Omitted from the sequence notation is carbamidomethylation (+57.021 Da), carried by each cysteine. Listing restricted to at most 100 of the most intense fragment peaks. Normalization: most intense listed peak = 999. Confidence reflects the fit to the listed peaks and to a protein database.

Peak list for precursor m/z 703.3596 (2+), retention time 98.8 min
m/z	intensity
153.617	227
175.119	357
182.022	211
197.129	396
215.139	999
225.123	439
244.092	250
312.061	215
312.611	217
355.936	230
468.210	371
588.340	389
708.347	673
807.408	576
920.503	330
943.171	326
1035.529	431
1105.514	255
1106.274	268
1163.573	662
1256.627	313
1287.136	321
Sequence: ELGADLVFNHYK
How sure: good
Runners-up: none close
Modifications: none; Formula: C65H96N16O19; Calculated mass: 1404.7038 Da; Share of listed intensity explained: 56%; Backbone bonds with an ion: 5 of 11; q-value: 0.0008; Source protein: Alcohol dehydrogenase (adh1, O67374); Location: 210-221; Protein's organism: Aquifex aeolicus; Residues the ladder does not order: E1-L2, G3-A4, F8-K12
Fragment assignments: 215.139 -> a2; 225.123 -> b2-18; 244.092 -> int(GAD); 468.210 -> b5-18; 708.347 -> y5; 807.408 -> y6; 920.503 -> y7; 1035.529 -> y8; 1163.573 -> y10

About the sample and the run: This one is from Aquifex aeolicus. Experimental condition: strain: VF5; material: cells; medium: SME mineral medium with H2/CO2 and thiosulfate; time: late exponential phase; extract: soluble fraction. The proteins underwent trypsin digestion. Instrument: Q Exactive; fragmentation: HCD.